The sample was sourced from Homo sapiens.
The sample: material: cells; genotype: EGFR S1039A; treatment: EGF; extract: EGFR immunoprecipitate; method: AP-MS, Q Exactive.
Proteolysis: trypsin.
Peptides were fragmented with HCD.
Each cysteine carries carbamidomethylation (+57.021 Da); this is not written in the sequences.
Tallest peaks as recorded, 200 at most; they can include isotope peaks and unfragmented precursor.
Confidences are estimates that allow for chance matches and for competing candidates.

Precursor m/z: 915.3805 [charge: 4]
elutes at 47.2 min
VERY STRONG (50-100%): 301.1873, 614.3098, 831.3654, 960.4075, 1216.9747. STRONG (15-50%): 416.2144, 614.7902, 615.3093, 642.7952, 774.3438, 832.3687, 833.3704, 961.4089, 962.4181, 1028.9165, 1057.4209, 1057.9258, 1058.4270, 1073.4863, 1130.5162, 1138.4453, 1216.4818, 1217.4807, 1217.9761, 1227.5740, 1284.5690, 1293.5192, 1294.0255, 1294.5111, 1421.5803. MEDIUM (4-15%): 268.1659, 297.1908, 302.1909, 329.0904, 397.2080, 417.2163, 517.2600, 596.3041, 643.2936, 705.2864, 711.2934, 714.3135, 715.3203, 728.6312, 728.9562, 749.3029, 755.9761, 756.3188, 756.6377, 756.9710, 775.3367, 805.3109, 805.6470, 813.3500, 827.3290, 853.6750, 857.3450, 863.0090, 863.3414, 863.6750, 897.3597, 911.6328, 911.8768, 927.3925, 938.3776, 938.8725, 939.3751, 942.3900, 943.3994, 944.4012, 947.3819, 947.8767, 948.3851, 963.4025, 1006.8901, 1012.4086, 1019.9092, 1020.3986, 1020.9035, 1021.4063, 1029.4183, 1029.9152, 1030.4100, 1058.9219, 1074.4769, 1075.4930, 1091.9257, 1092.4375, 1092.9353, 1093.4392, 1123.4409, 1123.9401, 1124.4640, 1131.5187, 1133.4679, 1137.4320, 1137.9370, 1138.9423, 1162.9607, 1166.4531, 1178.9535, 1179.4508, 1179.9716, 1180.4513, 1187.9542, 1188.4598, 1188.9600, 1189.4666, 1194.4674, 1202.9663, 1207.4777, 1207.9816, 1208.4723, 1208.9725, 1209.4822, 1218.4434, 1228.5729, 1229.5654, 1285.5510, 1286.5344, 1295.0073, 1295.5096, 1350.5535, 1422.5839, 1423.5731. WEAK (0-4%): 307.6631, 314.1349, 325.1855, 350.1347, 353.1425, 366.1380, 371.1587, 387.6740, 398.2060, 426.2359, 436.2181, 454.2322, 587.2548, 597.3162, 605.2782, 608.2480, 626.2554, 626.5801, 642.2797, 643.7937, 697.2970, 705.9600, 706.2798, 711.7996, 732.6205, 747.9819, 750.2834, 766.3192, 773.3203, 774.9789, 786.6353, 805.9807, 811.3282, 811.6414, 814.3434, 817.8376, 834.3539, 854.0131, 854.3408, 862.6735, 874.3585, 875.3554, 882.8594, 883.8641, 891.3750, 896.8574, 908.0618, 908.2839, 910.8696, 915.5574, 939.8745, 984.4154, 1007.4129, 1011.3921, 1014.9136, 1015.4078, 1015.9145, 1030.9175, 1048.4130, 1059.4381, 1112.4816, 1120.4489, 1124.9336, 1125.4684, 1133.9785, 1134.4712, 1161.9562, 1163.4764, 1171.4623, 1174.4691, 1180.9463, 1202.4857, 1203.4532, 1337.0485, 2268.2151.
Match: YADAGHVCHLCHPNCTYGCTGPGLEGCPTN(deam)GPK
Match confidence: confident
Modified residues: deamidation on N30
Intensity explained: 69%
Bond coverage: 22 of 32
From protein: Epidermal growth factor receptor (EGFR, P00533)
Species: Homo sapiens
Stretches of unproven order: Y1-D3, A4-V7, L10-H12, P13-C15, G31-P32
Interpreted peaks:
y3 +GPK	301.1873
y4 +N(deam)	416.2144
y5 +T	517.2600
y6 +P	614.3098
y6++	307.6631
y7 +C	774.3438
y7++	387.6740
y8 +G	831.3654
y9 +E	960.4075
y10 +L	1073.4863
y11 +G	1130.5162
y12 +P	1227.5740
y13 +G	1284.5690
y13++	642.7952
b3 +YAD	350.1347
b7	714.3135
b8 +C	874.3585
b9 +H	1011.3921
b12 +LCH	1421.5803
b12++	711.2934
b15++ +PNC	896.8574
b16++ +T	947.3819
b17++ +Y	1028.9165
b18++ +G	1057.4209
b18+++	705.2864
b19++ +C	1137.4320
b20++ +T	1187.9542
b21++ +G	1216.4818
b21+++	811.3282
b23++ +PG	1293.5192
b23+++	862.6735
b32+++	1171.4623
y4-H2O	398.2060
y6-H2O	596.3041
y8-H2O	813.3500
y8-NH3	814.3434
y9-H2O	942.3900
y12-H2O++	605.2782
b16-H2O++	938.3776
b17-H2O++	1019.9092
b18-H2O++	1048.4130
b20-H2O++	1178.9535
b21-H2O++	1207.4777
p-H2O++++	910.8696
int(PGL)	268.1659
int(PTN(deam))	314.1349
int(GPGL)	325.1855
int(PTN(deam)G)	371.1587
int(PGLE)	397.2080
int(PGLEG)	454.2322
y3 isotope	302.1909
y4 isotope	417.2163
y6 isotope	615.3093
y13++ isotope	643.2936
y13++ 2nd isotope	643.7937
b12++ isotope	711.7996
b7 isotope	715.3203
y8 isotope	832.3687
y8 2nd isotope	833.3704
b23+++ isotope	863.0090
b23+++ 2nd isotope	863.3414
b23+++ 3rd isotope	863.6750
b8 isotope	875.3554
b16-H2O++ isotope	938.8725
b16-H2O++ 2nd isotope	939.3751
b16-H2O++ 3rd isotope	939.8745
y9-H2O isotope	943.3994
y9-H2O 2nd isotope	944.4012
b16++ isotope	947.8767
b16++ 2nd isotope	948.3851
y9 isotope	961.4089
y9 2nd isotope	962.4181
b17++ isotope	1029.4183
b17++ 2nd isotope	1029.9152
b17++ 3rd isotope	1030.4100
b18++ isotope	1057.9258
b18++ 2nd isotope	1058.4270
b18++ 3rd isotope	1058.9219
y11 isotope	1131.5187
b19++ isotope	1137.9370
b19++ 2nd isotope	1138.4453
b19++ 3rd isotope	1138.9423
b20-H2O++ isotope	1179.4508
b20++ isotope	1188.4598
b20++ 2nd isotope	1188.9600
b20++ 3rd isotope	1189.4666
b21-H2O++ isotope	1207.9816
b21++ isotope	1216.9747
b21++ 2nd isotope	1217.4807
b21++ 3rd isotope	1217.9761
y12 isotope	1228.5729
y12 2nd isotope	1229.5654
b23++ isotope	1294.0255
b12 isotope	1422.5839